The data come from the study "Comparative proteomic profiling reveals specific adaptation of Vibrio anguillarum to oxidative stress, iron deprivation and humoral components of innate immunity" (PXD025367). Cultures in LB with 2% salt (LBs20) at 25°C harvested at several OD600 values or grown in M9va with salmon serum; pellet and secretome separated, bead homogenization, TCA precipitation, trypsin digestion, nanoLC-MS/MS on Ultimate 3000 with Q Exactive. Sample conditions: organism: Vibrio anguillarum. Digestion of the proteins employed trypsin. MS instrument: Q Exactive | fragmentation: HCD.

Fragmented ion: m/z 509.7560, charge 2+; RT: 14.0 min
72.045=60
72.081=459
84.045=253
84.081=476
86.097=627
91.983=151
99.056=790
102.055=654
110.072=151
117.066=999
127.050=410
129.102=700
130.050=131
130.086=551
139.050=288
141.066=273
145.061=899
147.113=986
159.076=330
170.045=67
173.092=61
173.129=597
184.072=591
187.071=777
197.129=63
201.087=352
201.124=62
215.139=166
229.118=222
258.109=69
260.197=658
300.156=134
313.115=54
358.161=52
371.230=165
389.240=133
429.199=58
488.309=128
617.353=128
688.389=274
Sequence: GSGEAEVELK
Estimated probability: 0.99
Molecular formula: C42H71N11O18
Precursor error: -0.4 ppm
Share of listed intensity explained: 80%
Cleavages seen: 7 of 9
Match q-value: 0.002
Measured neutral mass: 1017.497 Da
Residues whose order the peaks leave open: G1-S2, G3-E4
What each peak is:
72.045=60 unknown
72.081=459 imm. V
84.045=253 imm. E-18
84.081=476 imm. K-17
86.097=627 imm. L/I
91.983=151 unknown
99.056=790 unknown
102.055=654 imm. E
110.072=151 unknown
117.066=999 a2
127.050=410 b2-18
129.102=700 y1-18
130.050=131 unknown
130.086=551 y1-17
139.050=288 unknown
141.066=273 unknown
145.061=899 b2
147.113=986 y1
159.076=330 internal-GE-28
170.045=67 unknown
173.092=61 internal-EA-28
173.129=597 unknown
184.072=591 b3-18
187.071=777 internal-GE
197.129=63 unknown
201.087=352 internal-EA
201.124=62 internal-EV-28
215.139=166 unknown
229.118=222 internal-EV
258.109=69 internal-GEA
260.197=658 y2
300.156=134 internal-AEV
313.115=54 b4-18
358.161=52 internal-EVE
371.230=165 y3-18
389.240=133 y3
429.199=58 internal-EAEV
488.309=128 y4
617.353=128 y5
688.389=274 y6